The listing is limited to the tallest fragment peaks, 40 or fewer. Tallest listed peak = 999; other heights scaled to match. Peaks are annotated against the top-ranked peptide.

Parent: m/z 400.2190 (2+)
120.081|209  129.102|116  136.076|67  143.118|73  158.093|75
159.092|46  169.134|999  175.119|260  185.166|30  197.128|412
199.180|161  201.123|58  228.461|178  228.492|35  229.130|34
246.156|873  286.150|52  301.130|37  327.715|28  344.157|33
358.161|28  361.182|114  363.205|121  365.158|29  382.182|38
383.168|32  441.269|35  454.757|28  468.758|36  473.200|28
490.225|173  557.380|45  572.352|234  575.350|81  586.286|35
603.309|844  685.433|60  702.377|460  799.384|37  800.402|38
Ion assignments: y1-NH3 158.09, a2 169.13, y1 175.12, b2 197.13, y2-NH3 229.13, y2 246.16, y3-NH3 344.16, int(IED) 358.16, y3 361.18, y4-NH3 473.20, y4 490.23, y5-NH3 586.29, y5 603.31, y6 702.38
Shortlist:
  PVIEDAR	0.85
  PVLEDAR	0.15
Leucine and isoleucine cannot be told apart here.
Modifications: none; Chemical formula: C34H58N10O12; Calculated mass: 798.4236 Da; Explained intensity: 70%; Precursor neutral mass: 798.423 Da; Residues whose order the peaks leave open: none

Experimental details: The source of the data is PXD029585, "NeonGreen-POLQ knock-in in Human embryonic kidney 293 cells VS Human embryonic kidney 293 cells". The sample was prepared from Homo sapiens. Conditions of this sample: strain: HEK-293T; material: nuclear extract; extract: mNeonGreen-Trap immunoprecipitation. Peptides were generated by digestion with trypsin. Instrument: Orbitrap Exploris 480; fragmentation: HCD.